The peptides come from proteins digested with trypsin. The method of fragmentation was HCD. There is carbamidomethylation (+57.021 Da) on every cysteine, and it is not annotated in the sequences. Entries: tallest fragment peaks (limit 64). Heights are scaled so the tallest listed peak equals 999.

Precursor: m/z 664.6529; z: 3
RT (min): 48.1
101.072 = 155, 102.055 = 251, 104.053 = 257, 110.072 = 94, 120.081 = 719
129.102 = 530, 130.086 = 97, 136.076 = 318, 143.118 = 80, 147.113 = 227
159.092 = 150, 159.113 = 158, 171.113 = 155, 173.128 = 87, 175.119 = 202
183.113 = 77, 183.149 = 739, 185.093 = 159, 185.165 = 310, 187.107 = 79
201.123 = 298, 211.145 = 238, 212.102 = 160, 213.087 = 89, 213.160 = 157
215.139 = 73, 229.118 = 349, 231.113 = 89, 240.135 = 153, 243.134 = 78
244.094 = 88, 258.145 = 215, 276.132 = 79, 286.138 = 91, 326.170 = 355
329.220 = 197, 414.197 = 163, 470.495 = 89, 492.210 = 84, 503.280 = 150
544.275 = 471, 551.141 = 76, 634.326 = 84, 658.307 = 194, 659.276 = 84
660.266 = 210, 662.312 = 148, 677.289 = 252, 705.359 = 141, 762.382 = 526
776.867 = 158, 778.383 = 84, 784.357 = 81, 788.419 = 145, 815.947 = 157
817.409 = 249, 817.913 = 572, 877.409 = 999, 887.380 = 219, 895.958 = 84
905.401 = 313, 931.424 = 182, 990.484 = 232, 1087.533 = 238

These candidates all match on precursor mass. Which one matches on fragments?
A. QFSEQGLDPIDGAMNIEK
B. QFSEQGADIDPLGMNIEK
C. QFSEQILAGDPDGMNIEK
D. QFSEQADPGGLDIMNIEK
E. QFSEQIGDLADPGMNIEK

Answer: A

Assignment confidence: 99%
Fragment ions: 101.07 is a1 | 102.06 is imm E | 104.05 is imm M | 120.08 is imm F | 129.10 is y1-H2O | 130.09 is y1-NH3 | 143.12 is GL-CO internal | 147.11 is y1 | 171.11 is GL internal | 183.15 is PI-CO internal | 185.09 is DP-CO internal | 201.12 is LD-CO internal | 211.15 is PI internal | 213.09 is DP internal | 215.14 is IE-CO internal | 229.12 is LD internal | 243.13 is IE internal | 244.09 is DGA internal | 258.15 is y2-H2O | 276.13 is b2 | 286.14 is GLD internal | 326.17 is LDP internal | 414.20 is QGLD internal | 492.21 is b4 | 503.28 is y4 | 544.28 is y10²⁺ | 634.33 is y5 | 659.28 is b6-H2O | 660.27 is b6-NH3 | 677.29 is b6 | 705.36 is y6 | 762.38 is y7 | 877.41 is y8 | 887.38 is b8-H2O | 905.40 is b8 | 990.48 is y9